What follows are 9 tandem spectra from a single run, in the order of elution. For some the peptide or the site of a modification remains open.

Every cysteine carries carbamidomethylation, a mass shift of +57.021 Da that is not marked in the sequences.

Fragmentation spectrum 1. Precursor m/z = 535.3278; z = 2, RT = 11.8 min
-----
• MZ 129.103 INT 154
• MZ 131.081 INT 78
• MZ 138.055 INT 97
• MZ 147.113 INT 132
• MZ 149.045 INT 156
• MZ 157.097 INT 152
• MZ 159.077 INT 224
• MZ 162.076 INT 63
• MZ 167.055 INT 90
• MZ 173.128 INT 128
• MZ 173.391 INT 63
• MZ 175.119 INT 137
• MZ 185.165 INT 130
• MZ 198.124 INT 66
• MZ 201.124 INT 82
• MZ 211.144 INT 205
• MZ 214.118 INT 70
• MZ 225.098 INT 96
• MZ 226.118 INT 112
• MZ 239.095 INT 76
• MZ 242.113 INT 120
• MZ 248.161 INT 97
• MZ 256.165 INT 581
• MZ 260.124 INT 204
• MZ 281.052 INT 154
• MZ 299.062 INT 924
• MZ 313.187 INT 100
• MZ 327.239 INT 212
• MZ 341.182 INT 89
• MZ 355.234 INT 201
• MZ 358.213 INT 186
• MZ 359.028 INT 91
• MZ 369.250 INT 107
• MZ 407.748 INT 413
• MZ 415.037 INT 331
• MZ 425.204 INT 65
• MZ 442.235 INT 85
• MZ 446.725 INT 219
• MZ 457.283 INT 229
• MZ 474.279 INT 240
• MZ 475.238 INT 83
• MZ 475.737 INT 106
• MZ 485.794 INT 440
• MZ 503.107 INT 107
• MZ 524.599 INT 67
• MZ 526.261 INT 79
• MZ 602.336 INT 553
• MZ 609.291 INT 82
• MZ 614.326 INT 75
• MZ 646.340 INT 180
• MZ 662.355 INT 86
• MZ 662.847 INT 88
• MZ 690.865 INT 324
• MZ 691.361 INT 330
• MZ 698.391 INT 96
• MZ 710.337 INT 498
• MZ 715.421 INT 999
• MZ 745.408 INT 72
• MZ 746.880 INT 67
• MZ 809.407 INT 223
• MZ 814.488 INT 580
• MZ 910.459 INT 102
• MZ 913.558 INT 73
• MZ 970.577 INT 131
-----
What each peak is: 175.119 y1+ +R, 474.279 y4+ +NGK, 602.336 y5+ +Q, 715.421 y6+ +I, 358.213 y6++, 814.488 y7+ +V, 407.748 y7++, 913.558 y8+ +V, 457.283 y8++, 970.577 y9+ +G, 485.794 y9++, 157.097 b2+ +VG, 256.165 b3+ +V, 355.234 b4+ +V, 698.391 y6-NH3+, 129.103 a2+, 327.239 a4+, 369.250 internal-GVVI
Possible peptides: {"VGVVIQNGKR": 0.95}
Chemical formula: C46H84N16O13 | Precursor mass error: +0.6 ppm | Explained intensity: 44%
Probably co-isolated: TGTVTM(ox)DVTK, charge 2, m/z 534.77; its peaks: 147.113 y1+, 159.077 b2+, 248.161 y2+, 260.124 b3+, 609.291 y5+, 710.337 y6+, 809.407 y7+, 910.459 y8+

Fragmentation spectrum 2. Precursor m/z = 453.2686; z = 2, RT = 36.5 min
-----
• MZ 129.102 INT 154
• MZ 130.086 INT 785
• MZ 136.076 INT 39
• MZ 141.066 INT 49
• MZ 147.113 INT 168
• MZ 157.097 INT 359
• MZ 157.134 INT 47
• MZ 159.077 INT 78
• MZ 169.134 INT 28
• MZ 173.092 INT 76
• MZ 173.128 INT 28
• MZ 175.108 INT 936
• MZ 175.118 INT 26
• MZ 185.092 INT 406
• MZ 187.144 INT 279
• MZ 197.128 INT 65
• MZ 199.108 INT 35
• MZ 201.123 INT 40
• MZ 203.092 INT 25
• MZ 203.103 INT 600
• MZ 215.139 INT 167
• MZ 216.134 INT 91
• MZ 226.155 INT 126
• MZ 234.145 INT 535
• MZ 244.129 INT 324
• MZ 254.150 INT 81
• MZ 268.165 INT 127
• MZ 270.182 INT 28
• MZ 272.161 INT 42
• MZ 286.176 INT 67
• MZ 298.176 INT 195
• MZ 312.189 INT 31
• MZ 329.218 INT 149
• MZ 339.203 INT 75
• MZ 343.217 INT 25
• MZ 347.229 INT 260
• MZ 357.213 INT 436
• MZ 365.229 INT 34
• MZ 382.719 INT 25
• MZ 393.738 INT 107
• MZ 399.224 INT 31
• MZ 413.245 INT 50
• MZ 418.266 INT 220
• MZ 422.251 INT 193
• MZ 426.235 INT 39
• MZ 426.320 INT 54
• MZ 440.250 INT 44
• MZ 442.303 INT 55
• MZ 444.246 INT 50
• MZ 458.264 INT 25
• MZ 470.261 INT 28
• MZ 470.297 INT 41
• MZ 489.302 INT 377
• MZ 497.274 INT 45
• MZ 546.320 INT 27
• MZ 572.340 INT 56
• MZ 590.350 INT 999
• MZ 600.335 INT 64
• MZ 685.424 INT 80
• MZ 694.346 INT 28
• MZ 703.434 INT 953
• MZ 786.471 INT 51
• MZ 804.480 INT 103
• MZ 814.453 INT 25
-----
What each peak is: 147.113 y1+ +K, 234.145 y2+ +S, 347.229 y3+ +I, 418.266 y4+ +A, 489.302 y5+ +A, 590.350 y6+ +T, 703.434 y7+ +L, 804.480 y8+ +T, 203.103 b2+ +TT, 129.102 y1-H2O+, 130.086 y1-NH3+, 216.134 y2-H2O+, 329.218 y3-H2O+, 201.123 y4-NH3++, 572.340 y6-H2O+, 685.424 y7-H2O+, 343.217 y7-H2O++, 786.471 y8-H2O+, 393.738 y8-H2O++, 185.092 b2-H2O+, 298.176 b3-H2O+, 399.224 b4-H2O+, 470.261 b5-H2O+, 175.108 a2+, 173.092 internal-TA, 187.144 internal-TL-CO, 197.128 internal-TL-H2O, 215.139 internal-TL, 244.129 internal-TAA, 254.150 internal-AIS-H2O, 268.165 internal-LTA-H2O, 272.161 internal-AIS, 286.176 internal-LTA, 357.213 internal-LTAA
Possible peptides: {"TTLTAAISK": 0.99}
Chemical formula: C39H72N10O14 | Precursor mass error: -0.3 ppm | Explained intensity: 84%

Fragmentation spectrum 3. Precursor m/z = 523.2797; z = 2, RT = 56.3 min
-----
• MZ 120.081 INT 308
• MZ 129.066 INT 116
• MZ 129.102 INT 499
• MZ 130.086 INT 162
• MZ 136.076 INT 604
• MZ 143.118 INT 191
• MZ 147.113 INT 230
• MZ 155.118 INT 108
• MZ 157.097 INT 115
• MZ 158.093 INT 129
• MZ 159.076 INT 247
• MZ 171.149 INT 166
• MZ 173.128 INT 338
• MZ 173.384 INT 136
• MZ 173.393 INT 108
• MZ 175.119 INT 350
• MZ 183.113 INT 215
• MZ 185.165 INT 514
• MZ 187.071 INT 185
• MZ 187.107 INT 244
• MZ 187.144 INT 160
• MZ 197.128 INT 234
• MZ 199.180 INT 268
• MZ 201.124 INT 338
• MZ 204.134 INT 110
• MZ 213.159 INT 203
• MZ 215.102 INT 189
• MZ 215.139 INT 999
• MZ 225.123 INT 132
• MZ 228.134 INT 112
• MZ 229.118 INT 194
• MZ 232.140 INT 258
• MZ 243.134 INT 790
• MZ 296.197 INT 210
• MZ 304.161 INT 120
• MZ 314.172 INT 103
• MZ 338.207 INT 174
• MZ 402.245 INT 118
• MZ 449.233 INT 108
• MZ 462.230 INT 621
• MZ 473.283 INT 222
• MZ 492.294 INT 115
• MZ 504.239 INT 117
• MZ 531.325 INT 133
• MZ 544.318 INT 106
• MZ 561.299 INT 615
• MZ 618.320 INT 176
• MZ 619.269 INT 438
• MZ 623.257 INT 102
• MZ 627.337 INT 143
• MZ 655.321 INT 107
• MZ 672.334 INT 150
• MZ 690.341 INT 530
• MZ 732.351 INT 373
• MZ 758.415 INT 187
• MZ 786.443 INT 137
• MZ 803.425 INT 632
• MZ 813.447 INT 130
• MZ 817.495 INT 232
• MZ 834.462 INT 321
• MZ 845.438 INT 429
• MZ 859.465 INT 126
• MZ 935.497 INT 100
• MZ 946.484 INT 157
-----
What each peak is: 175.119 y1+ +R, 232.140 y2+ +G, 462.230 y4+ +TE, 561.299 y5+ +V, 690.341 y6+ +E, 803.425 y7+ +L, 243.134 b2+ +EI, 158.093 y1-NH3+, 672.334 y6-H2O+, 225.123 b2-H2O+, 338.207 b3-H2O+, 215.139 a2+
Possible peptides: {"EILEVTEGR": 0.95}
Chemical formula: C44H76N12O17 | Precursor mass error: -0.3 ppm | Explained intensity: 33%

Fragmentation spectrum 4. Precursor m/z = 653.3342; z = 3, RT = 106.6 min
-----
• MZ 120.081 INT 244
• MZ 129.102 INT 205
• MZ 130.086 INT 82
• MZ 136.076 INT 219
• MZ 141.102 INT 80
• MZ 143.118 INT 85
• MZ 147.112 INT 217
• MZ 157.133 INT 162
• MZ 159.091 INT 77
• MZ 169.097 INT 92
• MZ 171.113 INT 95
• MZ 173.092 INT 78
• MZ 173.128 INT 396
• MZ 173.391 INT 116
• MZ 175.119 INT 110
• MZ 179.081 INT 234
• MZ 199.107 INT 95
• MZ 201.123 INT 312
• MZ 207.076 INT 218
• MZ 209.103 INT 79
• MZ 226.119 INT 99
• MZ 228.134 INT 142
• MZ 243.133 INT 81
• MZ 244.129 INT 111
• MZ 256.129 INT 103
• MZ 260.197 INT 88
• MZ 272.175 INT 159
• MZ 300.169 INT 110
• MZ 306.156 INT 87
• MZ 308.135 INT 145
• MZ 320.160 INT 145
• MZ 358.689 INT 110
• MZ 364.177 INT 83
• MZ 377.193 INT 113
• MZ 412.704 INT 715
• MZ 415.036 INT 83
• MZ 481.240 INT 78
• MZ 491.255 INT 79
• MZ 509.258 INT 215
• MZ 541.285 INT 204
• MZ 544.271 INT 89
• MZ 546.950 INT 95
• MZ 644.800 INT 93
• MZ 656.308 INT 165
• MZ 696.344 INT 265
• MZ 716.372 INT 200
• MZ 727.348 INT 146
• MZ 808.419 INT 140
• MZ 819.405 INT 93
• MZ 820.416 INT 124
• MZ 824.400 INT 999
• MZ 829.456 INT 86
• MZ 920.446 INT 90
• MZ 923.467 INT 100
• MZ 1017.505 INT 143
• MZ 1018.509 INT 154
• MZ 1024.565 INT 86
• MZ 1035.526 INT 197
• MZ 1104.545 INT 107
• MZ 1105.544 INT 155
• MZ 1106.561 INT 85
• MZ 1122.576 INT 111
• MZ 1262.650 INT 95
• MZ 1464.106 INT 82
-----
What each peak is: 147.112 y1+ +K, 199.107 y3++ +YS, 256.129 y4++ +N, 377.193 y6++ +LE, 824.400 y7+ +A, 412.704 y7++, 923.467 y8+ +V, 1035.526 b8+, 129.102 y1-H2O+, 130.086 y1-NH3+, 1017.505 b8-H2O+, 509.258 b8-H2O++, 136.076 immonium Y, 1018.509 b8-H2O+ 13C
Possible peptides: {"KELESRYEVALENYSK": 0.40}

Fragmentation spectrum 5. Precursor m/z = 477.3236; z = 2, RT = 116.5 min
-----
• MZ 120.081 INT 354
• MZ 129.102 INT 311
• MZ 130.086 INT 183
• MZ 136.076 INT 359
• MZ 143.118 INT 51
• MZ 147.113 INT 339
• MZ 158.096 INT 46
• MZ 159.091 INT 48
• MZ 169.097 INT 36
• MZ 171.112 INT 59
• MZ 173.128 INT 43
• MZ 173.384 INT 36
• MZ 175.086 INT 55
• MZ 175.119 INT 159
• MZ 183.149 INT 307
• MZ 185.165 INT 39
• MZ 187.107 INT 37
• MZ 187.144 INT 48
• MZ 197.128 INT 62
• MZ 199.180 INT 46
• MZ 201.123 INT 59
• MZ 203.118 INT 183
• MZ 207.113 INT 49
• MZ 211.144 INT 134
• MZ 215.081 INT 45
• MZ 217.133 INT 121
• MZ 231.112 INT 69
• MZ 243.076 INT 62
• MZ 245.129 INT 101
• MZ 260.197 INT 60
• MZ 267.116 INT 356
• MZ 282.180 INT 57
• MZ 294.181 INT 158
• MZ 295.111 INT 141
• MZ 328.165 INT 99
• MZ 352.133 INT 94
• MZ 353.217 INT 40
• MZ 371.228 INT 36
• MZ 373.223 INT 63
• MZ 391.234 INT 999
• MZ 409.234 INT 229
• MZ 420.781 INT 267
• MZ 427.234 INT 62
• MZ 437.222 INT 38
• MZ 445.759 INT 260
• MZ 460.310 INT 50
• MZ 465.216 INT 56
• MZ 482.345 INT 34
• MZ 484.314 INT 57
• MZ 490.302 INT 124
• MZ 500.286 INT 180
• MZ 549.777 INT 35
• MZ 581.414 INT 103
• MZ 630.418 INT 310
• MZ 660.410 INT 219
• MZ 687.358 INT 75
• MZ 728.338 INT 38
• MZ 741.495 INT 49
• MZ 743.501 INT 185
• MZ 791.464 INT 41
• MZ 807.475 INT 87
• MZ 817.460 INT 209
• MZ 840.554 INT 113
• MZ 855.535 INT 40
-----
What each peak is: 147.113 y1+ +K, 260.197 y2+ +I, 460.310 y4+ +SI, 630.418 y6+ +AV, 743.501 y7+ +I, 840.554 y8+ +P, 420.781 y8++, 211.144 b2+ +LP, 129.102 y1-H2O+, 130.086 y1-NH3+, 183.149 a2+, 282.180 internal-PIA, 371.228 internal-IAVS
Possible peptides: {"LPIAVSIIK": 0.90}
Chemical formula: C46H84N10O11 | Precursor mass error: +0.6 ppm | Explained intensity: 28%

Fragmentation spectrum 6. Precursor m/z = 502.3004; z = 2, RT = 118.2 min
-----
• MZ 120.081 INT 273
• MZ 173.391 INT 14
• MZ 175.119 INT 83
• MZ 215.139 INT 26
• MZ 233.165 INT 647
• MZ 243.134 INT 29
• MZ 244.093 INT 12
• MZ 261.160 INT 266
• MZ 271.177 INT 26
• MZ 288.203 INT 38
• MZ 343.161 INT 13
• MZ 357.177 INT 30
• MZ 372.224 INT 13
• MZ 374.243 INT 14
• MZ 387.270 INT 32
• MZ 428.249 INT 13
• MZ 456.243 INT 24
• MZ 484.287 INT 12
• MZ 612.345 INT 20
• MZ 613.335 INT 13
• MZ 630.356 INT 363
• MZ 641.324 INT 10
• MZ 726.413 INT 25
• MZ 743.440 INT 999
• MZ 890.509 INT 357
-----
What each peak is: 175.119 y1+ +R, 288.203 y2+ +I, 387.270 y3+ +V, 630.356 y5+ +EN, 743.440 y6+ +L, 372.224 y6++, 890.509 y7+ +F, 261.160 b2+ +IF, 374.243 b3+ +L, 271.177 y2-NH3+, 484.287 y4-NH3+, 612.345 y5-H2O+, 613.335 y5-NH3+, 726.413 y6-NH3+, 233.165 a2+, 215.139 internal-LE-CO, 243.134 internal-LE, 244.093 internal-EN, 343.161 internal-ENV, 357.177 internal-LEN, 456.243 internal-LENV, 120.081 immonium F
Possible peptides: {"IFLENVIR": 0.90}
Chemical formula: C47H78N12O12 | Precursor mass error: +0.0 ppm | Explained intensity: 99%

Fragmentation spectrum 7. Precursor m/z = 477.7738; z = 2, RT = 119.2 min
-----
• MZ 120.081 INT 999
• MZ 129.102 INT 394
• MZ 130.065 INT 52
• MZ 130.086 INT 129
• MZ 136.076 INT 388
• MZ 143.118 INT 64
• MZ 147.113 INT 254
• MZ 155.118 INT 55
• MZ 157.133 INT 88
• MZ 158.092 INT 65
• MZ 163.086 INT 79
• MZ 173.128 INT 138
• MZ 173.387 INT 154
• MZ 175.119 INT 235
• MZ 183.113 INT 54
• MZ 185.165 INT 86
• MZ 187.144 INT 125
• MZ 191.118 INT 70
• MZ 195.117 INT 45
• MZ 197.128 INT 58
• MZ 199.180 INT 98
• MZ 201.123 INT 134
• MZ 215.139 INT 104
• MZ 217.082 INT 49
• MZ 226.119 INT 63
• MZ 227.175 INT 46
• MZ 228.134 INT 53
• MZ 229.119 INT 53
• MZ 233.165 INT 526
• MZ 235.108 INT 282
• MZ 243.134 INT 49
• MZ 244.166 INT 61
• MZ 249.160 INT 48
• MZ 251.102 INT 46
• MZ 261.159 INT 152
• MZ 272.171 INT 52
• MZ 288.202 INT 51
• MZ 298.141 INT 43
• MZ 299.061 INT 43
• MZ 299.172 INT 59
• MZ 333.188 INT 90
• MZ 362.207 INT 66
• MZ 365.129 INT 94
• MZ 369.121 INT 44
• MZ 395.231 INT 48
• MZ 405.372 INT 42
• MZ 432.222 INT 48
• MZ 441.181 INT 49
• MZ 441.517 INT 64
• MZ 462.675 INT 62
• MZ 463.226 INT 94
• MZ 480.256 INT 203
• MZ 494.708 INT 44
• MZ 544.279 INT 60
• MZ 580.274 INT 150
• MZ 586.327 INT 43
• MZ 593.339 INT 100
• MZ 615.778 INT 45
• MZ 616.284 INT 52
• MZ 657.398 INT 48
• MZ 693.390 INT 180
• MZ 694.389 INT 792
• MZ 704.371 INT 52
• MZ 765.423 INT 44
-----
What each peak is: 175.119 y1+ +R, 333.188 y3+ +GT, 480.256 y4+ +F, 593.339 y5+ +I, 694.389 y6+ +T, 261.159 b2+ +FI, 362.207 b3+ +T, 158.092 y1-NH3+, 463.226 y4-NH3+, 395.231 y7-H2O++, 233.165 a2+, 187.144 internal-IT-CO, 197.128 internal-IT-H2O, 215.139 internal-IT, 120.081 immonium F
Possible peptides: {"FITIFGTR": 0.75}

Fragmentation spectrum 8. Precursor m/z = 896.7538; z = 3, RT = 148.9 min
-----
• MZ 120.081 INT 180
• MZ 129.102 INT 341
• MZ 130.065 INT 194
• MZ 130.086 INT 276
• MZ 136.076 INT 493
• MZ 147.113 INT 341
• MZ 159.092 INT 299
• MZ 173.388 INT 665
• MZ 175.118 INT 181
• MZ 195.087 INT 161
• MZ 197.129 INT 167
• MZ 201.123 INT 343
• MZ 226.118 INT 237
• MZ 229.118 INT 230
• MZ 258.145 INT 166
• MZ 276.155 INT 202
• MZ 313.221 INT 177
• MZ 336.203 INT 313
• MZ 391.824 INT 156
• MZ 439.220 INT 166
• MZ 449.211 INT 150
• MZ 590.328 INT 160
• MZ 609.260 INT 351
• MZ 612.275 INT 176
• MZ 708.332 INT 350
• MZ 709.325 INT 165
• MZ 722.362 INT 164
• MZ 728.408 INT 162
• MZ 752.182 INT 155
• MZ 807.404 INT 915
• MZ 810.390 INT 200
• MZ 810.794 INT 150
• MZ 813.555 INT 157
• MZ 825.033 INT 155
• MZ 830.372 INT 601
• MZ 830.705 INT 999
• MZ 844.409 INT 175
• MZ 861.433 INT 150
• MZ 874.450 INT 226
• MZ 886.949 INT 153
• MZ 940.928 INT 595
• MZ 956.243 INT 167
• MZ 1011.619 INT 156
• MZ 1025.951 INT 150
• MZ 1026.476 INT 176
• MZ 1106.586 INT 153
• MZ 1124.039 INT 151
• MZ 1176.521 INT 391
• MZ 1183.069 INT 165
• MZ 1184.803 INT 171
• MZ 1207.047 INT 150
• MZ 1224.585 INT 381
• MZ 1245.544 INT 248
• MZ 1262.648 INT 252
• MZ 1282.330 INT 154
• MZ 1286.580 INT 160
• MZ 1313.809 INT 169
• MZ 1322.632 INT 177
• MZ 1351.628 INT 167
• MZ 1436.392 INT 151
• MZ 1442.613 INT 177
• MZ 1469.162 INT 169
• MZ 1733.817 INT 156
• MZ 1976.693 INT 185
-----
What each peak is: none made
Possible peptides: no peptide assigned

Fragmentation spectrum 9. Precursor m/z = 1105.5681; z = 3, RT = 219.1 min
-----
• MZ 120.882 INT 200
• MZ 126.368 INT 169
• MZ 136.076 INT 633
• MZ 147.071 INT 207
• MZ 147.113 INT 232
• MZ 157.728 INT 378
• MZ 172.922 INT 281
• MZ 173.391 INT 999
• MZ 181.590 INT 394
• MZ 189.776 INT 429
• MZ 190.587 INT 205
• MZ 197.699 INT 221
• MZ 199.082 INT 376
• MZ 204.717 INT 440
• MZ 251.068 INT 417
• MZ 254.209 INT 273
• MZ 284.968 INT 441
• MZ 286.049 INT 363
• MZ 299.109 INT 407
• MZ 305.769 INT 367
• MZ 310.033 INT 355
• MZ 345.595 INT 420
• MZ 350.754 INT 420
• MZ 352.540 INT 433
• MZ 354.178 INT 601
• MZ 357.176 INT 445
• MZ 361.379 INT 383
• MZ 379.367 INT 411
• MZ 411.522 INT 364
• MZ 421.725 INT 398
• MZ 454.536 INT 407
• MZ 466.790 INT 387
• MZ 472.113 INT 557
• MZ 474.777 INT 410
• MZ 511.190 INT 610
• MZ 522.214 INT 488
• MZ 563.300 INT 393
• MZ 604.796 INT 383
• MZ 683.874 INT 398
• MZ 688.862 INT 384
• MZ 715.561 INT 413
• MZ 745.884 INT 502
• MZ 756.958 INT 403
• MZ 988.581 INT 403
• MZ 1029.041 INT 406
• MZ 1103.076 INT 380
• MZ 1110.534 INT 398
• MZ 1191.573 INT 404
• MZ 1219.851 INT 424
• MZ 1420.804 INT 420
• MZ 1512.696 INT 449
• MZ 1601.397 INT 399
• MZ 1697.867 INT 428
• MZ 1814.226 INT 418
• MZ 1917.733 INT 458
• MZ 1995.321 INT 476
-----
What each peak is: none made
Possible peptides: no peptide assigned

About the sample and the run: Sample conditions: organism: human gut microbiota; material: fecal microbes (stool). Proteolysis was carried out with trypsin. Acquisition details: instrument Orbitrap Fusion, fragmentation HCD.